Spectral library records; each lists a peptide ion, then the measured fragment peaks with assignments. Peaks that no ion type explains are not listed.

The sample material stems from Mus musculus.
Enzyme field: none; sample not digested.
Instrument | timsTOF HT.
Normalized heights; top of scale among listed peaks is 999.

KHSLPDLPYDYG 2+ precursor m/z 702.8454
[239.099,85] = y2,
[251.100,93] = internal YD-CO,
[279.096,90] = internal YD,
[326.171,119] = internal LPD,
[376.151,501] = internal PYD,
[438.280,99] = a4,
[444.746,93] = b8++,
[466.278,536] = b4,
[526.285,75] = b9++,
[539.213,236] = internal PYDY,
[574.789,86] = b10-H2O++,
[583.796,759] = b10++,
[614.246,999] = y5,
[665.333,173] = b11++,
[678.359,128] = b6,
[693.844,83] = precursor-H2O++,
[727.325,82] = y6,
[763.446,187] = a7,
[773.426,83] = b7-H2O,
[791.443,956] = b7,
[939.414,152] = y8,
[1051.553,113] = b9,
[1166.583,232] = b10,
[1167.578,243] = b10 isotope
ID confidence: very strong, 99%